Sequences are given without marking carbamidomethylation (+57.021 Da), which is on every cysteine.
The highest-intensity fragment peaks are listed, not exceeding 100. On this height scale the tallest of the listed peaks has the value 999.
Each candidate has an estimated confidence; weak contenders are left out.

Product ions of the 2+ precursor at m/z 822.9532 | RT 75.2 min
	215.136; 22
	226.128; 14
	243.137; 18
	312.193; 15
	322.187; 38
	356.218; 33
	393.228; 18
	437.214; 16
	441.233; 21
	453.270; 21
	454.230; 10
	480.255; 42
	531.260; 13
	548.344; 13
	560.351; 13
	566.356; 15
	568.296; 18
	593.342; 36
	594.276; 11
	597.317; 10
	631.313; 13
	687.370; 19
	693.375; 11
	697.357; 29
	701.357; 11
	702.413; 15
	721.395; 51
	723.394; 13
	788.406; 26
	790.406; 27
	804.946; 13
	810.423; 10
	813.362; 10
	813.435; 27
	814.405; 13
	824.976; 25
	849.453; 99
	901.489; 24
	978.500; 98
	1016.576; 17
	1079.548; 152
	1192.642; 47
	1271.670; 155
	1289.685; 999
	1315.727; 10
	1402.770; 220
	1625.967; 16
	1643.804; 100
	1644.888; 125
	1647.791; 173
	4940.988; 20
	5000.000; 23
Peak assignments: 215.136 is a2; 243.137 is b2; 312.193 is internal PLT; 322.187 is y2; 356.218 is b3; 393.228 is y3; 441.233 is internal PLTE; 453.270 is b4; 480.255 is y4; 548.344 is b5-H2O; 566.356 is b5; 593.342 is y5; 693.375 is y12-NH3^2; 697.357 is internal PLTEQQ; 721.395 is y6; 849.453 is y7; 978.500 is y8; 1079.548 is y9; 1192.642 is y10; 1271.670 is y11-H2O; 1289.685 is y11; 1402.770 is y12; 1644.888 is precursor
Best candidate: EIIPLTEQQLSAFR (prob. 50%); or EILPLTEQQLSAFR (prob. 50%)
Measured neutral mass: 1643.892 Da

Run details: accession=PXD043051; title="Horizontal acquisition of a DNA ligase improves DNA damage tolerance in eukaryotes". Sample source (organism): Adineta vaga. The sample: material: whole animal soluble protein extract. The proteins were cleaved with trypsin. Which instrument? timsTOF Pro.